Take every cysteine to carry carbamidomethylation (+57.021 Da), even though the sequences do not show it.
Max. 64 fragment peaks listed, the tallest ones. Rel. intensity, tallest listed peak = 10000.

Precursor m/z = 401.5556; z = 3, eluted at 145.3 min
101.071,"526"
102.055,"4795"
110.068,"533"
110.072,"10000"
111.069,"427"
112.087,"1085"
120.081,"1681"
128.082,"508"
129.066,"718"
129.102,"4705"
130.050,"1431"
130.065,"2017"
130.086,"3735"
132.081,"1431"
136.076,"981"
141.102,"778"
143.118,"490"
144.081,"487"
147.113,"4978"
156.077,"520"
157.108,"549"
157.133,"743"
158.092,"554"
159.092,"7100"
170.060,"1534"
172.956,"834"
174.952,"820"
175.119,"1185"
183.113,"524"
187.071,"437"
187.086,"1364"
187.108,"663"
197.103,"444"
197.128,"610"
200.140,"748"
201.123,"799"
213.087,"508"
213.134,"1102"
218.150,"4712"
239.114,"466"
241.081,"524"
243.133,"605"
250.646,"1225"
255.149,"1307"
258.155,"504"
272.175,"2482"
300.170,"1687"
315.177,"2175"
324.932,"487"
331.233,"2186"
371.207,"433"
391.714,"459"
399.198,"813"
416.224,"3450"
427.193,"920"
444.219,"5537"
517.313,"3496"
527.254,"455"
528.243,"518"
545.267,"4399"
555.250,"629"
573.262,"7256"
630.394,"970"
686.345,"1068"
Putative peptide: RTGEEIWLAK
Confidence in the match: 0.99
PTMs: none
Theoretical neutral mass: 1201.6455 Da
Precursor error: -0.5 ppm
Precursor neutral mass: 1201.645 Da
Peak labels: 102.055 imm E, 112.087 imm R-17, 129.102 y1-18, 130.086 y1-17, 147.113 y1, 158.092 b3^2, 159.092 imm W, 187.071 int(GE), 200.140 y2-18, 201.123 y2-17, 218.150 y2, 243.133 int(EI), 250.646 y4-17^2, 258.155 b2, 272.175 int(IW-28), 300.170 int(IW), 315.177 b3, 331.233 y3, 371.207 int(WLA), 416.224 a4, 427.193 b4-17, 444.219 b4, 517.313 y4, 545.267 a5, 555.250 b5-18, 573.262 b5, 630.394 y5, 686.345 b6

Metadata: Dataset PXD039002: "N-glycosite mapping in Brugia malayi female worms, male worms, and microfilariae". The sample was prepared from Brugia malayi. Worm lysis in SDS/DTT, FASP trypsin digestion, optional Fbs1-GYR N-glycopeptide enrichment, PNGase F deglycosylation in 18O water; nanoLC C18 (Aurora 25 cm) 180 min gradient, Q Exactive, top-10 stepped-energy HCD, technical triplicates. Sample details: material: whole worms; time: adult male; treatment: PNGase F deglycosylation in 18O water; extract: total tryptic peptides (no enrichment). The protease used was trypsin. Instrument used: Q Exactive.